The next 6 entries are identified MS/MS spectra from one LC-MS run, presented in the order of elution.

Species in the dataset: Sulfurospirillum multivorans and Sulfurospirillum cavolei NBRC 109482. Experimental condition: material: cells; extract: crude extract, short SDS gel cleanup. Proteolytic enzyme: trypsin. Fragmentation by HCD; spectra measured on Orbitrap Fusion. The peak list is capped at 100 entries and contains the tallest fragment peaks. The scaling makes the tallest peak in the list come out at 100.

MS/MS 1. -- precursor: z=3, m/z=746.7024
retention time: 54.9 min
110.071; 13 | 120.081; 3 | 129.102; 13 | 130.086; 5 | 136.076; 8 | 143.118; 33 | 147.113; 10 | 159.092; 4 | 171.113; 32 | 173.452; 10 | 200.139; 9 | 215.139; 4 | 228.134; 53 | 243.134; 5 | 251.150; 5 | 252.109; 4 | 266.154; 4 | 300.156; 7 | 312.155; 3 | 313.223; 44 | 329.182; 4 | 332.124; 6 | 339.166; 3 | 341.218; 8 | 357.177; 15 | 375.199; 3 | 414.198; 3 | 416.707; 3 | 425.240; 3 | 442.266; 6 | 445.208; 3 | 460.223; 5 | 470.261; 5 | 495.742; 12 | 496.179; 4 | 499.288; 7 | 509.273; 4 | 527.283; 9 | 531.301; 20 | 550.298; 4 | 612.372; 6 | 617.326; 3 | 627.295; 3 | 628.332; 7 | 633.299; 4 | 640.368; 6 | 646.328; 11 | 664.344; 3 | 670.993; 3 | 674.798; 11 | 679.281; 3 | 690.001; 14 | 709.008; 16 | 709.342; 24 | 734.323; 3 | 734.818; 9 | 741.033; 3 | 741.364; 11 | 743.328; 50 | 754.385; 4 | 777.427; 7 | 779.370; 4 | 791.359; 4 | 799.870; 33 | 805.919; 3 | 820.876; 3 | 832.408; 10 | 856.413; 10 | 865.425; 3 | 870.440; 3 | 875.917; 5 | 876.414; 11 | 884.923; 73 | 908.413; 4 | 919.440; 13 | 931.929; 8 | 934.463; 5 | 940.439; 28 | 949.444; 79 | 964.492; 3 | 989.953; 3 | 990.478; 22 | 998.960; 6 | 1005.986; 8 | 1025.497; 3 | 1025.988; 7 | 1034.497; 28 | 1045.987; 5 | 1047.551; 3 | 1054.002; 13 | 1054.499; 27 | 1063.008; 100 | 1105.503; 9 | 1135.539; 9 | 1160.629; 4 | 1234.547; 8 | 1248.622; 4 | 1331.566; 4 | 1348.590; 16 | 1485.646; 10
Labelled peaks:
m/z 1063.008: y19++
m/z 949.444: y16++
m/z 884.923: y15++
m/z 228.134: b3
m/z 743.328: y12++
m/z 313.223: a4
m/z 143.118: a2
m/z 799.870: y13++
m/z 171.113: b2
m/z 1034.497: y18++
m/z 940.439: y16-H2O++
m/z 1054.499: y19-NH3++
m/z 709.342: y19+++ 13C
m/z 990.478: y8
m/z 531.301: y4
m/z 709.008: y19+++
m/z 1348.590: y11
m/z 357.177: int. GGIE
m/z 690.001: y18+++
m/z 919.440: y7
m/z 129.102: y1-H2O
m/z 1054.002: y19-H2O++
m/z 110.071: imm H
m/z 495.742: y8++
m/z 646.328: y5
m/z 876.414: y15-NH3++
m/z 674.798: y11++
m/z 147.113: y1
m/z 856.413: y14++
m/z 1485.646: y12
m/z 832.408: y6
m/z 200.139: a3
m/z 1105.503: y9
m/z 527.283: b6
m/z 734.818: y12-NH3++
m/z 341.218: b4
m/z 1234.547: y10
m/z 1005.986: y17++
m/z 300.156: int. GIE
m/z 499.288: a6
m/z 1025.988: y18-NH3++
m/z 442.266: a5
m/z 640.368: b7
m/z 612.372: a7
m/z 875.917: y15-H2O++
m/z 130.086: y1-NH3
m/z 470.261: b5
m/z 243.134: int. IE
m/z 251.150: int. LH
m/z 460.223: y7++
m/z 1331.566: y11-NH3
m/z 252.109: int. HN
m/z 791.359: y13-NH3++
m/z 509.273: b6-H2O
m/z 266.154: y4++
m/z 159.092: imm W
m/z 215.139: int. IE-CO
m/z 1248.622: b12
m/z 496.179: int. HNED
m/z 741.033: precursor-NH3+++
m/z 670.993: y17+++
m/z 734.323: y12-H2O++
m/z 375.199: y3
m/z 1025.497: y18-H2O++
m/z 416.707: y6++
Top candidate: IGGIEGLLHNEDASWDRNNK
P(correct): 99%
Competing matches: -
Mods: none; Precursor mass error: +1.3 ppm; Measured neutral mass: 2237.085 Da; Order taken from the database: none

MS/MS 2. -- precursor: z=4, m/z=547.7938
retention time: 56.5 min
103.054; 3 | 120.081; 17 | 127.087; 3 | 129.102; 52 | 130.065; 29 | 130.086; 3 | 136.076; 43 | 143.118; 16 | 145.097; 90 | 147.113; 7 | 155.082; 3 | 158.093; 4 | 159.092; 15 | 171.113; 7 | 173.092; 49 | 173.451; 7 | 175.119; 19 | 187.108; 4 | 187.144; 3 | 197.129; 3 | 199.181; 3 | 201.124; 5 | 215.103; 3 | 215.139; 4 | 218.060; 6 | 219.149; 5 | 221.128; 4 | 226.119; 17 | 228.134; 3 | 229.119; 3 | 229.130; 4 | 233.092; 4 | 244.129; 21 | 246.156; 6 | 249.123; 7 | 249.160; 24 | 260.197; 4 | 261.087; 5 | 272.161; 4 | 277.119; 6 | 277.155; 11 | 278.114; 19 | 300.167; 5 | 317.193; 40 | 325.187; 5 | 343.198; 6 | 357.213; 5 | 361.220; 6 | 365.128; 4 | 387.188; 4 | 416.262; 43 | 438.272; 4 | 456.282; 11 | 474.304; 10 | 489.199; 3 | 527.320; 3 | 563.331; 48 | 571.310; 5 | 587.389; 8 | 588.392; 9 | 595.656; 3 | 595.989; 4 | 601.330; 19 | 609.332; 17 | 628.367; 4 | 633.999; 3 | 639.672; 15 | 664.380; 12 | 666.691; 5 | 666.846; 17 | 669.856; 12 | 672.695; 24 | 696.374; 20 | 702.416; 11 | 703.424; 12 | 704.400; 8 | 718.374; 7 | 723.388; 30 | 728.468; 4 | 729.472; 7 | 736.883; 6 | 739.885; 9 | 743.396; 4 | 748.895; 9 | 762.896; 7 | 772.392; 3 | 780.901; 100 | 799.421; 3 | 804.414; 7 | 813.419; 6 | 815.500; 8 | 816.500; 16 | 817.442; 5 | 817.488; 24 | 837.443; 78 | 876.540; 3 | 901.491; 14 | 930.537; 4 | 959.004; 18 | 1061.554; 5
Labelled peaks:
m/z 780.901: y13++
m/z 145.097: a2
m/z 837.443: y14++
m/z 173.092: b2
m/z 563.331: y5
m/z 416.262: y4
m/z 317.193: y3
m/z 723.388: y12++
m/z 672.695: y17+++
m/z 244.129: int. DK
m/z 696.374: y18+++
m/z 601.330: y15+++
m/z 175.119: y1
m/z 959.004: y16++
m/z 609.332: y10++
m/z 666.846: y11++
m/z 120.081: imm F
m/z 143.118: int. AV-CO
m/z 159.092: imm W
m/z 639.672: y16+++
m/z 901.491: y15++
m/z 669.856: b12++
m/z 664.380: y6
m/z 456.282: int. VDKI
m/z 804.414: b14-H2O++
m/z 171.113: int. AV
m/z 762.896: b13++
m/z 249.123: int. TF
m/z 343.198: int. VDK
m/z 813.419: b14++
m/z 246.156: y2
m/z 1061.554: y9
m/z 357.213: int. DKI
m/z 300.167: y3-NH3
m/z 201.124: int. ID-CO
m/z 628.367: b6
m/z 229.130: y2-NH3
m/z 272.161: b3
m/z 187.108: int. VD-CO
m/z 743.396: b7
m/z 158.093: y1-NH3
m/z 387.188: b4
m/z 221.128: int. TF-CO
m/z 215.103: int. VD
m/z 229.119: int. ID
m/z 772.392: y13-NH3++
m/z 155.082: b2-H2O
Top candidate: TAVDKIDIDRPNWTFVAAR
P(correct): 99%
Competing matches: -
Mods: none; Precursor mass error: +1.1 ppm; Measured neutral mass: 2187.146 Da; Order taken from the database: P11-N12

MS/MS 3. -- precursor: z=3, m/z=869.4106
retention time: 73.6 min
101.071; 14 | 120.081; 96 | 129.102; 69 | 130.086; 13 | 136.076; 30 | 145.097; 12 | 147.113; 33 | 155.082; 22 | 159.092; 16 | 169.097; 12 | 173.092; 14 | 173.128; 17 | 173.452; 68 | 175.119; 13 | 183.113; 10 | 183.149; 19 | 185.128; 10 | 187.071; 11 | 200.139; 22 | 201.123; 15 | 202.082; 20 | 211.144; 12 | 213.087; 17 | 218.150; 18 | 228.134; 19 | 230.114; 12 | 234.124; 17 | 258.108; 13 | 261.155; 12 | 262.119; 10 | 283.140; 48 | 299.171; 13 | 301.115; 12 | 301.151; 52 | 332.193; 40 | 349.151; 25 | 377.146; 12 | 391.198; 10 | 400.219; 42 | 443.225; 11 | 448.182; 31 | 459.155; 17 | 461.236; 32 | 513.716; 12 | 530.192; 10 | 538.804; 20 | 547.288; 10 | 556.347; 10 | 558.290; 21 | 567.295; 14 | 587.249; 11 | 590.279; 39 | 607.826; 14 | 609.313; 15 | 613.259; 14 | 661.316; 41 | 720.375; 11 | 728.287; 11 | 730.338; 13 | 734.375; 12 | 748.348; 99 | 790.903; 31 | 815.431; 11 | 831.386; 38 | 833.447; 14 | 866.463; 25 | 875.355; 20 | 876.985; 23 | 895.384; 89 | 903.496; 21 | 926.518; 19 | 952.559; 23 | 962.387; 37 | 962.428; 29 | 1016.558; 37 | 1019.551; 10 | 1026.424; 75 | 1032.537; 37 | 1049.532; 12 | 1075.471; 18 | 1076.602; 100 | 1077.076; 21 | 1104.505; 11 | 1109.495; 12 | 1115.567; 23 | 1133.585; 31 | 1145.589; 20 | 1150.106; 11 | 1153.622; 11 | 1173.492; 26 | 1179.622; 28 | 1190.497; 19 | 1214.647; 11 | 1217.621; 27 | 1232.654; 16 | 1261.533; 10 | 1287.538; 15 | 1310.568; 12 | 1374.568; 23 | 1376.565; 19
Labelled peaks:
m/z 748.348: y7
m/z 120.081: imm F
m/z 895.384: y8
m/z 1026.424: y9
m/z 129.102: y1-H2O
m/z 301.151: b3
m/z 283.140: b3-H2O
m/z 400.219: b4
m/z 661.316: y6
m/z 332.193: y3
m/z 590.279: y5
m/z 831.386: y8-CH4SO
m/z 1032.537: b9
m/z 147.113: y1
m/z 461.236: y4
m/z 790.903: b14++
m/z 1133.585: b10
m/z 962.428: y9-CH4SO
m/z 1173.492: y10
m/z 349.151: int. SNF
m/z 1374.568: y12
m/z 1115.567: b10-H2O
m/z 200.139: y2-H2O
m/z 155.082: b2-H2O
m/z 558.290: b10-H2O++
m/z 903.496: b8
m/z 202.082: int. SN
m/z 228.134: int. QV
m/z 218.150: y2
m/z 234.124: int. NF-CO
m/z 1232.654: b11
m/z 201.123: y2-NH3
m/z 1287.538: y11
m/z 173.092: b2
m/z 567.295: b10++
m/z 607.826: b11-H2O++
m/z 101.071: imm Q
m/z 730.338: y7-H2O
m/z 130.086: y1-NH3
m/z 1109.495: y10-CH4SO
m/z 1310.568: y12-CH4SO
m/z 145.097: a2
m/z 513.716: y9++
m/z 230.114: int. TQ
m/z 1214.647: b11-H2O
m/z 443.225: y4-H2O
m/z 587.249: y10++
m/z 262.119: int. NF
m/z 547.288: b5
m/z 391.198: int. FDK
Top candidate: ATQVFDKLETVSNFMM(+15.99)SAEENAK
P(correct): 98%
Competing matches: -
Mods: oxidation on M16; Precursor mass error: +2.3 ppm; Measured neutral mass: 2605.210 Da; Order taken from the database: A1-T2, D6-L8

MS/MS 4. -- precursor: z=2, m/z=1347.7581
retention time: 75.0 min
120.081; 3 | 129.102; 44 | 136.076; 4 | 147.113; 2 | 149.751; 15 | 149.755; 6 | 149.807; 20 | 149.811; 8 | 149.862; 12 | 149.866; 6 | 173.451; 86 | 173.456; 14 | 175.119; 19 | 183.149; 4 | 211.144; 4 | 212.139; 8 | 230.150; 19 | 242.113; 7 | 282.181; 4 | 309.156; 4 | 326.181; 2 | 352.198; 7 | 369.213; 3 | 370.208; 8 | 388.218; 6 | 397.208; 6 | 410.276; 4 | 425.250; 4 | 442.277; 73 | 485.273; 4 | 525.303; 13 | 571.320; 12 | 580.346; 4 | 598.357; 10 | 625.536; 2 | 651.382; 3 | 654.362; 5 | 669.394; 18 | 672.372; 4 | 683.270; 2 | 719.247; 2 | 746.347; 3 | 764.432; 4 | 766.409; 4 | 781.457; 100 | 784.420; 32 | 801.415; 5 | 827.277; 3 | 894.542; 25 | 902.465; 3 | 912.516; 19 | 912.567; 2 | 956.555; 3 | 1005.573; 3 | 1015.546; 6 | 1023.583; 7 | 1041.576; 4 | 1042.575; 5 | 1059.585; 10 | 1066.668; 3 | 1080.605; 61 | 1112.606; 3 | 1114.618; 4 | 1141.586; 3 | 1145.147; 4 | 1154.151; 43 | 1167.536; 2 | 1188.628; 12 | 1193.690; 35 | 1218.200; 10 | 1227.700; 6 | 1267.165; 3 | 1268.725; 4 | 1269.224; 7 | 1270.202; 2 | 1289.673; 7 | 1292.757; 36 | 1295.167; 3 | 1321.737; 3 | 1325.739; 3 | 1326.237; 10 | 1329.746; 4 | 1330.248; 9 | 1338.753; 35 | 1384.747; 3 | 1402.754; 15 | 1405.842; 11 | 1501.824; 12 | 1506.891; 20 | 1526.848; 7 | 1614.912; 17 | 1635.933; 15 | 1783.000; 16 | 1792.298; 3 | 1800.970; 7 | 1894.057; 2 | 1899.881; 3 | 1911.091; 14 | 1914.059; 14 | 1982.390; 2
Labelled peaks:
m/z 781.457: y7
m/z 442.277: y4
m/z 1080.605: y10
m/z 1154.151: y21++
m/z 1292.757: y12
m/z 1193.690: y11
m/z 1338.753: precursor-H2O++
m/z 784.420: b8
m/z 894.542: y8
m/z 1506.891: y14
m/z 230.150: int. TK
m/z 912.516: b9
m/z 175.119: y1
m/z 669.394: b7
m/z 1614.912: b15
m/z 1783.000: y16
m/z 1402.754: b13
m/z 1635.933: y15
m/z 1914.059: b18
m/z 1911.091: y17
m/z 525.303: int. PLADK
m/z 1188.628: b11
m/z 571.320: y5
m/z 1501.824: b14
m/z 1405.842: y13
m/z 1059.585: b10
m/z 598.357: b6
m/z 1218.200: y22++
m/z 370.208: b4-H2O
m/z 212.139: int. TK-H2O
m/z 242.113: b3-H2O
m/z 1023.583: y9
m/z 1269.224: y23++ 13C
m/z 1289.673: b12
m/z 1800.970: b17
m/z 397.208: int. PLAD
m/z 388.218: b4
m/z 1042.575: b10-H2O 13C
m/z 1145.147: y21-H2O++
m/z 766.409: b8-H2O
m/z 282.181: int. PLA
m/z 425.250: y4-NH3
m/z 1268.725: y23++
m/z 410.276: int. KPLA
m/z 580.346: b6-H2O
m/z 485.273: b5
m/z 672.372: int. PLADKF
m/z 1041.576: b10-H2O
m/z 211.144: int. PL
m/z 764.432: y7-NH3
m/z 183.149: int. PL-CO
m/z 120.081: imm F
m/z 1384.747: b13-H2O
m/z 1005.573: y9-H2O
m/z 651.382: b7-H2O
m/z 1894.057: y17-NH3
Top candidate: GTTKPLADKFETIVIGEIPIEPAVR
P(correct): 99%
Competing matches: -
Mods: none; Precursor mass error: +0.5 ppm; Measured neutral mass: 2693.502 Da; Order taken from the database: G1-T2, P19-I20, P22-V24

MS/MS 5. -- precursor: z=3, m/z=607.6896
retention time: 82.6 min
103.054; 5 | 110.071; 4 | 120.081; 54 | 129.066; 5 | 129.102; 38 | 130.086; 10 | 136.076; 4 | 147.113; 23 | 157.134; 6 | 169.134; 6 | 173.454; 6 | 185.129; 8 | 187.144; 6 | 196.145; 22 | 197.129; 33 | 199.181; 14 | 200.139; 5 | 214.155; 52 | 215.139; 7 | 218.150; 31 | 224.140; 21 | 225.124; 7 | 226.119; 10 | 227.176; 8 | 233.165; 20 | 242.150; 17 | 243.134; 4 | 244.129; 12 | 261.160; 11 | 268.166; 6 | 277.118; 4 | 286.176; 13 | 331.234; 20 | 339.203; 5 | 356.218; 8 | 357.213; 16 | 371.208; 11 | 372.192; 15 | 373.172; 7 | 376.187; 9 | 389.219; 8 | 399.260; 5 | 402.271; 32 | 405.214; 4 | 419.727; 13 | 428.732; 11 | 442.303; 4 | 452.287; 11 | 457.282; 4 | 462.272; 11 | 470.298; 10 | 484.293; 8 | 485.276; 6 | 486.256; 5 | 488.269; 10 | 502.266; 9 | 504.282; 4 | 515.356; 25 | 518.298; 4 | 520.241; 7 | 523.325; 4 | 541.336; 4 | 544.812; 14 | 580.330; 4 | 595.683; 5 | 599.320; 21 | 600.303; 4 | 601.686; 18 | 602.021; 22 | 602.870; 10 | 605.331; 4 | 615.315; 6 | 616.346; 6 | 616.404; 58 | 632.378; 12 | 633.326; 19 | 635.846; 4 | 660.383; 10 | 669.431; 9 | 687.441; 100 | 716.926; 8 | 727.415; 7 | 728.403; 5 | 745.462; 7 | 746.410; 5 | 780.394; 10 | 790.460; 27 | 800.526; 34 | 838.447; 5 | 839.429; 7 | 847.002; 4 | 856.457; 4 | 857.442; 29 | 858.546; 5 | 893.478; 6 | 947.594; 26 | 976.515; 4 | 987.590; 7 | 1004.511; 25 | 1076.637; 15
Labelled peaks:
m/z 687.441: y7
m/z 616.404: y6
m/z 120.081: imm F
m/z 214.155: a2
m/z 129.102: y1-H2O
m/z 800.526: y8
m/z 197.129: int. TL-H2O
m/z 402.271: y4
m/z 218.150: y2
m/z 857.442: b7-NH3
m/z 790.460: y14++
m/z 947.594: y9
m/z 515.356: y5
m/z 1004.511: b8-NH3
m/z 147.113: y1
m/z 602.021: precursor-NH3+++
m/z 224.140: b2-H2O
m/z 599.320: b5-H2O
m/z 233.165: int. LF-CO
m/z 331.234: y3
m/z 601.686: precursor-H2O+++
m/z 242.150: b2
m/z 357.213: int. LDK
m/z 372.192: b3-NH3
m/z 1076.637: y10
m/z 286.176: int. LAT
m/z 244.129: int. DK
m/z 428.732: b7-H2O++
m/z 371.208: b3-H2O
m/z 261.160: int. LF
m/z 660.383: y12++
m/z 130.086: y1-NH3
m/z 602.870: y11++
m/z 669.431: y7-H2O
m/z 502.266: b8-H2O++
m/z 376.187: int. FLD
m/z 389.219: b3
m/z 484.293: b4-H2O
m/z 716.926: y13++
m/z 185.129: int. LA
m/z 520.241: int. DKEF
m/z 225.124: b2-NH3
m/z 727.415: b6-H2O
m/z 215.139: int. TL
m/z 373.172: int. DKE
m/z 157.134: int. LA-CO
m/z 268.166: int. LAT-H2O
m/z 485.276: b4-NH3
m/z 187.144: int. TL-CO
m/z 486.256: int. LDKE
m/z 399.260: int. LATL
m/z 200.139: y2-H2O
m/z 728.403: b6-NH3
m/z 518.298: int. KEFL
m/z 600.303: b5-NH3
m/z 504.282: int. FLDK
m/z 847.002: y15++
m/z 277.118: int. EF
m/z 856.457: b7-H2O
m/z 405.214: int. KEF
Top candidate: QLFLDKEFLATLALAK
P(correct): 90%
Competing matches: QLFLDKEFIATLALAK (confidence 5%)
The sequence fits with Ile and with Leu.
Mods: none; Precursor mass error: +1.2 ppm; Measured neutral mass: 1820.047 Da; Order taken from the database: none

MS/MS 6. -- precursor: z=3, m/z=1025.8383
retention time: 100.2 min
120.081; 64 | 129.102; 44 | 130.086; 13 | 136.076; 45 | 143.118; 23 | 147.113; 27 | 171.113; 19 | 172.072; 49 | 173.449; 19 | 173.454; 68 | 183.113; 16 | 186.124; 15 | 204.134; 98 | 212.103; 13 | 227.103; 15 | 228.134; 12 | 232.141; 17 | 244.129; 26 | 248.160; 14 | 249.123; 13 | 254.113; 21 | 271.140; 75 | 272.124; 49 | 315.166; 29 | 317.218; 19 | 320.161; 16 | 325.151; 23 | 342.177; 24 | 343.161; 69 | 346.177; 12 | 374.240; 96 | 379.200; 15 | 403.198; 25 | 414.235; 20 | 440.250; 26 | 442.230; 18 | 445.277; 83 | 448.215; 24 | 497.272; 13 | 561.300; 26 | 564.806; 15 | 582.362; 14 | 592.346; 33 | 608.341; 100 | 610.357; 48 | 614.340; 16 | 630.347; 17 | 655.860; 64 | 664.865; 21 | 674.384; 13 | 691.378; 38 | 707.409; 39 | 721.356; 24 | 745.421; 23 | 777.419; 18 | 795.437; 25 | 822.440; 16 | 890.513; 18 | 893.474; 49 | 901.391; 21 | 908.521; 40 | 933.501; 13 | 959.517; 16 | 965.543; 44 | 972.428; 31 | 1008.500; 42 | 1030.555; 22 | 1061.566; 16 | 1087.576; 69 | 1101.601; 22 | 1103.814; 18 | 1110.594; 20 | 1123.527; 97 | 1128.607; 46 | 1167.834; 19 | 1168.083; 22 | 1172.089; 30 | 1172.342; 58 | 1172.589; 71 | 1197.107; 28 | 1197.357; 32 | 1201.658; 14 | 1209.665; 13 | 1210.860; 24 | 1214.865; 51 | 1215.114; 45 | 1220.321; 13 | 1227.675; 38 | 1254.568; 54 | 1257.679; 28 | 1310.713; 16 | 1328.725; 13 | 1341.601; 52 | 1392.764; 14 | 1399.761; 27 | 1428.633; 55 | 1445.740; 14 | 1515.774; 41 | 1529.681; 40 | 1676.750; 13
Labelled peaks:
m/z 608.341: y6
m/z 204.134: y2
m/z 1123.527: y11
m/z 374.240: y4
m/z 445.277: y5
m/z 120.081: imm F
m/z 1428.633: y14
m/z 1254.568: y12
m/z 1341.601: y13
m/z 893.474: y9
m/z 610.357: b7
m/z 1128.607: b12
m/z 136.076: imm Y
m/z 965.543: b11
m/z 129.102: y1-H2O
m/z 1008.500: y10
m/z 908.521: b10
m/z 1529.681: y15
m/z 707.409: y7
m/z 1227.675: b13
m/z 592.346: b7-H2O
m/z 147.113: y1
m/z 1399.761: b15
m/z 440.250: b5
m/z 795.437: b9
m/z 143.118: int. LG-CO
m/z 1110.594: b12-H2O
m/z 171.113: int. LG
m/z 317.218: y3
m/z 777.419: b9-H2O
m/z 890.513: b10-H2O
m/z 320.161: int. GYV
m/z 1310.713: b14-H2O
m/z 186.124: y2-H2O
m/z 582.362: a7
m/z 497.272: b6
m/z 249.123: int. FT
m/z 212.103: b3-H2O
m/z 1328.725: b14
m/z 1676.750: y16
m/z 1209.665: b13-H2O
m/z 130.086: y1-NH3
m/z 228.134: int. GLG
Top candidate: ATGPLGLGQLGYVTAFTSSMDDGEVYAGLGK
P(correct): 99%
Competing matches: -
Mods: none; Precursor mass error: +0.8 ppm; Measured neutral mass: 3074.493 Da; Order taken from the database: A1-L5, G8-Q9, G23-E24